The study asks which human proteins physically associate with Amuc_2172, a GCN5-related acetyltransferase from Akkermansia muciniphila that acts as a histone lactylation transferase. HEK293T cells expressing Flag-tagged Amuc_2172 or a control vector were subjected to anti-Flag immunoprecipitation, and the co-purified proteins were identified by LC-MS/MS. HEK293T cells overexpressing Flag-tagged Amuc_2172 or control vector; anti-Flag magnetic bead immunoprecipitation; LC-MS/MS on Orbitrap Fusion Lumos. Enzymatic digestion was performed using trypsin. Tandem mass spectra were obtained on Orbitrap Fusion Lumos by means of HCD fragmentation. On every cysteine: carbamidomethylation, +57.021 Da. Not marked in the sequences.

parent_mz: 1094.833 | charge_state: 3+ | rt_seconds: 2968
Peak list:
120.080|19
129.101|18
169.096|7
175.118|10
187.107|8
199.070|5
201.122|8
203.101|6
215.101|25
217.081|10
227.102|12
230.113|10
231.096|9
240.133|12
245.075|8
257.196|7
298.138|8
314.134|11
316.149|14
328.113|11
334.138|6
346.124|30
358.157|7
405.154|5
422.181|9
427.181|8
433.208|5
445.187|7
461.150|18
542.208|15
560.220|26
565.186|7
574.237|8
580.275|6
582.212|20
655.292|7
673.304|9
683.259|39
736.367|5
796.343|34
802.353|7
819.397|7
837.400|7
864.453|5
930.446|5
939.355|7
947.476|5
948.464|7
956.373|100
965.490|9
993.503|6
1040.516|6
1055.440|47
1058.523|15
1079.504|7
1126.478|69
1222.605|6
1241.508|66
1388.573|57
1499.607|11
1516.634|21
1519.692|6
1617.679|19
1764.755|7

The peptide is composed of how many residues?
Residue count: 27.

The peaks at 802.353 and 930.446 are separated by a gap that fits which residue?
Spacing 128.093 -> lysine (K), residue mass 128.095.

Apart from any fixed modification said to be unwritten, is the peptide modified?
No, there is none to report.

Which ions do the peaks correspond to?
175.118 [y1 +R], 422.181 [y3 +CS], 582.212 [y4 +C], 683.259 [y5 +T], 796.343 [y6 +L], 956.373 [y7 +C], 1055.440 [y8 +V], 1126.478 [y9 +A], 1241.508 [y10 +D], 1388.573 [y11 +F], 1516.634 [y12 +Q], 1617.679 [y13 +T], 1764.755 [y14 +F], 215.101 [b2 +VD], 316.149 [b3 +T], 560.220 [b5 +ED], 673.304 [b6 +I], 802.353 [b7 +E], 930.446 [b8 +K], 405.154 [y3-NH3], 565.186 [y4-NH3], 939.355 [y7-NH3], 1499.607 [y12-NH3], 298.138 [b3-H2O], 427.181 [b4-H2O], 542.208 [b5-H2O], 655.292 [b6-H2O], 1040.516 [b9-H2O], 187.107 [a2], 199.070 [internal DT-H2O], 203.101 [internal TE-CO], 217.081 [internal DT], 227.102 [internal PE], 230.113 [internal TQ], 231.096 [internal TE], 245.075 [internal ED], 257.196 [internal KK], 314.134 [internal PES], 328.113 [internal DTE-H2O], 334.138 [internal FDA], 346.124 [internal DTE], 433.208 [internal FDAV], 461.150 [internal DTED], 120.080 [imm. F]

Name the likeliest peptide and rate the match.
VDTEDIEKKPESFFTQFDAVCLTCCSR
Reliability: 0.99

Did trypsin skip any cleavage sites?
Missed cleavage count: 1; located after K8.

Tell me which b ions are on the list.
b2, b3, b5, b6, b7 and b8.

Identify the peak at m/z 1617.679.
The m/z 1617.679 peak is y13, meaning the last 13 residues (TQFDAVCLTCCSR), charge 1+.

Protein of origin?
SUMO-activating enzyme subunit 1 (SAE1, Q9UBE0), residues 110 to 136.